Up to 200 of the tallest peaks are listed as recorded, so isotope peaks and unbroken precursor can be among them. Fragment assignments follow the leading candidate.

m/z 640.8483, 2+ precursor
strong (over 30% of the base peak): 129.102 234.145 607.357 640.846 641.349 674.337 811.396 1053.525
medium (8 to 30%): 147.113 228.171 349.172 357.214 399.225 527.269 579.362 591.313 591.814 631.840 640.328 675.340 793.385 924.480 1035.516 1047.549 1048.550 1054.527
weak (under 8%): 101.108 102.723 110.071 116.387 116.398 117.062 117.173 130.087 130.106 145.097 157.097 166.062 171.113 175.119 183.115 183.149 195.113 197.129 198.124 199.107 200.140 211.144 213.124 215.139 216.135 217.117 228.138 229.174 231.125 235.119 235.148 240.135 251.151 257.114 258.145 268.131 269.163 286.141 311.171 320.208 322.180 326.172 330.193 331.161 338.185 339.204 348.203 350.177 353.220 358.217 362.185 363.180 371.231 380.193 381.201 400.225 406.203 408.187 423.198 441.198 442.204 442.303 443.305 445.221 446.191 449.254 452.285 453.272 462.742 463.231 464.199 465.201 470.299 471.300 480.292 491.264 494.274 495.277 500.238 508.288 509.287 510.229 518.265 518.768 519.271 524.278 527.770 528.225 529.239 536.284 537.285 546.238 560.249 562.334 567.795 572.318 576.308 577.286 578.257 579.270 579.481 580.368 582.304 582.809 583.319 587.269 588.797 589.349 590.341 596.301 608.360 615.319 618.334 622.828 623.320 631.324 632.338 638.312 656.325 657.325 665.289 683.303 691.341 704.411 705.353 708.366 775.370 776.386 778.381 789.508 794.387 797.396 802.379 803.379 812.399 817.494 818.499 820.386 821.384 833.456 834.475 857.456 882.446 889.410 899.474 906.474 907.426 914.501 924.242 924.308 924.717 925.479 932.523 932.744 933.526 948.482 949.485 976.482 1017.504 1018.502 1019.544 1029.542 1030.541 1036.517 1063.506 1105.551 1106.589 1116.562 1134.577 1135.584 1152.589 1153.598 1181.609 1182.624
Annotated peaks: 101.11: immonium K | 110.07: immonium H | 129.10: y1-H2O | 130.09: y1-NH3 | 130.11: y1-H2O isotope | 147.11: y1 | 211.14: b2-NH3 | 216.14: y2-H2O | 217.12: y2-NH3 | 228.17: b2 | 229.17: b2 isotope | 234.15: y2 | 235.12: int HP | 235.15: y2 isotope | 240.14: int KE-H2O | 251.15: int IH | 258.15: int KE | 326.17: int PLD | 331.16: y3-H2O | 339.20: b3-H2O | 348.20: int IHP | 349.17: y3 | 350.18: y3 isotope | 353.22: int KEI-H2O | 357.21: b3 | 358.22: b3 isotope | 362.19: int EIH-H2O | 371.23: int KEI | 380.19: int EIH | 406.20: y7^2+ | 441.20: int PLDD | 442.20: int PLDD isotope | 442.30: a4 | 443.31: a4 isotope | 446.19: y4-H2O | 452.29: b4-H2O | 453.27: b4-NH3 | 462.74: y8^2+ | 463.23: int HPLD | 464.20: y4 | 465.20: y4 isotope | 470.30: b4 | 471.30: b4 isotope | 508.29: int KEIH | 509.29: int KEIH isotope | 518.27: y9-H2O^2+ | 518.77: y9-H2O^2+ isotope | 519.27: y9-H2O^2+ 2nd isotope | 524.28: b9^2+ | 527.27: y9^2+ | 527.77: y9^2+ isotope | 567.80: b10^2+ | 577.29: y5 | 579.36: a5 | 580.37: a5 isotope | 582.30: y10-H2O^2+ | 589.35: b5-H2O | 591.31: y10^2+ | 591.81: y10^2+ isotope | 607.36: b5 | 608.36: b5 isotope | 631.84: p-H2O^2+ | 632.34: p-H2O^2+ isotope | 640.85: p^2+ | 641.35: p^2+ isotope | 656.33: y6-H2O | 657.33: y6-H2O isotope | 674.34: y6 | 675.34: y6 isotope | 704.41: b6 | 793.39: y7-H2O | 794.39: y7-H2O isotope | 811.40: y7 | 812.40: y7 isotope | 817.49: b7 | 818.50: b7 isotope | 906.47: y8-H2O | 924.48: y8 | 925.48: y8 isotope | 932.52: b8 | 933.53: b8 isotope | 1029.54: b9-H2O | 1030.54: b9-H2O isotope | 1035.52: y9-H2O | 1036.52: y9-H2O isotope | 1047.55: b9 | 1048.55: b9 isotope | 1053.53: y9 | 1054.53: y9 isotope | 1106.59: a10 | 1116.56: b10-H2O | 1134.58: b10 | 1135.58: b10 isotope | 1181.61: y10
Rank 1: VKEIHPLDDSK
ID confidence: 99%
Competing matches: none close
Monoisotopic mass: 1279.6772 Da; Precursor error: +3.8 ppm; Explained intensity: 86%; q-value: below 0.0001; Protein: 2,3-bisphosphoglycerate-independent phosphoglycerate mutase (apgM, Q6LXB3); Location: 168-178; Protein's organism: Methanococcus maripaludis; Neutral mass: 1279.682 Da; Stretches of unproven order: none

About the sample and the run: Species in the dataset: Nitratidesulfovibrio vulgaris str. Hildenborough and Methanococcus maripaludis S2. The study examines how membrane proteins change when the methanogenic archaeon Methanococcus maripaludis grows in syntrophic coculture with the bacterium Desulfovibrio vulgaris. Monocultures of each partner and cocultures were grown anaerobically in CCMA medium to stationary phase, in 5 biological replicates each, and analysed by label-free proteomics. The proteins had been digested by trypsin. The instrument was Orbitrap Exploris 480, and the fragmentation method was HCD.